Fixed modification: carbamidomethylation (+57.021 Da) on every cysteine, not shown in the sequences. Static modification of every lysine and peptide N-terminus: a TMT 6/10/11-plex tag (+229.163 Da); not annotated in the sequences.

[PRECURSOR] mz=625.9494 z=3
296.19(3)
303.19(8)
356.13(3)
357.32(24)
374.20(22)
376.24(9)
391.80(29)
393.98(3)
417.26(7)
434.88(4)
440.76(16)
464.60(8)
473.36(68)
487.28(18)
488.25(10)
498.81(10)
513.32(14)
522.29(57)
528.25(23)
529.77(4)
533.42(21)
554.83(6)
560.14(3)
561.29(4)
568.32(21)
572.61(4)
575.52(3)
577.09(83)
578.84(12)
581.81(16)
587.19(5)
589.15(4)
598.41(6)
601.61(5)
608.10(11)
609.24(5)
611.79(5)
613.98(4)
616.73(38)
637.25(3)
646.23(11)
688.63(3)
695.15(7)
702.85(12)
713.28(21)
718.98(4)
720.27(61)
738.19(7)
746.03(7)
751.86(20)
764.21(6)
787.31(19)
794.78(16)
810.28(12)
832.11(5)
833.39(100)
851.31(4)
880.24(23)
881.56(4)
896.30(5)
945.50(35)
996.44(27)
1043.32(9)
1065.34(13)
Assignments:
833.39,b5
473.36,y8-H3PO4²⁺
720.27,b4
522.29,y8²⁺
945.50,y8-H3PO4
391.80,y7-H3PO4²⁺
996.44,b6
357.32,y6²⁺
880.24,y7
374.20,y3
713.28,y6
533.42,b7-H3PO4²⁺
751.86,b10²⁺
787.31,b11²⁺
487.28,y4
581.81,b8-H3PO4²⁺
440.76,y7²⁺
513.32,y8-H2O²⁺
702.85,b10-H3PO4²⁺
578.84,y9²⁺
646.23,b9-H3PO4²⁺
498.81,b6²⁺
1043.32,y8
303.19,y2
598.41,y5-H2O
561.29,a3
851.31,b12²⁺
529.77,y9-H3PO4²⁺
589.15,b3
Interpretation: DEDMLYS(+79.97)PELAQR
Conf.: 99%
Calculated mass: 1874.8324 Da
Mass error: -3.2 ppm
Backbone bonds with an ion: 9 of 12
Protein: WW domain-binding protein 11 (WBP11, Q9Y2W2)
Organism: Homo sapiens
Precursor neutral mass: 1874.826 Da

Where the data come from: The origin of the sample is Homo sapiens. Nuclear/cytosolic fractionation; LysC/trypsin digestion, TMT labelling and pooling, Fe-NTA phosphopeptide enrichment, high-pH reversed-phase fractionation (6 fractions); nanoLC on Accucore150 C18, Orbitrap Fusion Lumos, SPS-MS3 TMT. Sample conditions: strain: HEK293T; material: cells; extract: phosphopeptide enrichment (Fe-NTA); fraction: 2. The sample was digested using trypsin. Run on Orbitrap Fusion Lumos, fragmented with CID. MS2 resolution: low (0.5 m/z tolerance).